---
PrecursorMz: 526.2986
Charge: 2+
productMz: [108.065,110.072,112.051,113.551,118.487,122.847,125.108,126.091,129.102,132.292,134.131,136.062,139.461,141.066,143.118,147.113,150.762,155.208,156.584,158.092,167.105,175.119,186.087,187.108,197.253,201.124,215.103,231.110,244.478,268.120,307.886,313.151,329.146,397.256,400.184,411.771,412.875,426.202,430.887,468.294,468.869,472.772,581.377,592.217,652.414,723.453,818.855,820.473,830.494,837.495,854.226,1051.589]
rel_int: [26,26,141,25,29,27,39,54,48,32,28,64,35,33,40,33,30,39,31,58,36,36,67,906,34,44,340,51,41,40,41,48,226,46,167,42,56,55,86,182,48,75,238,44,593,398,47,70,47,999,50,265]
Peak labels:
* 147.113 = y1+ +K
* 397.256 = y3+ +HI
* 468.294 = y4+ +A
* 581.377 = y5+ +I
* 652.414 = y6+ +A
* 723.453 = y7+ +A
* 837.495 = y8+ +N
* 215.103 = b2+ +DV
* 329.146 = b3+ +N
* 400.184 = b4+ +A
* 129.102 = y1-H2O+
* 820.473 = y8-NH3+
* 187.108 = a2+
* 1051.589 = parent+
* 158.092 = internal NA-CO
* 186.087 = internal NA
* 110.072 = Imm-H
Leading candidate: DVNAAIAHIK
ID confidence: near certain, 99%
Alternatives: -
Mods: none
Calculated monoisotopic mass: 1050.5822 Da
Backbone bonds with an ion: 7 of 9

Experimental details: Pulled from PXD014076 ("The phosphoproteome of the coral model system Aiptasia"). The specimen is from Exaiptasia diaphana. Digestion: trypsin. Fragments with a clear isotope pattern were recalculated as singly charged ions.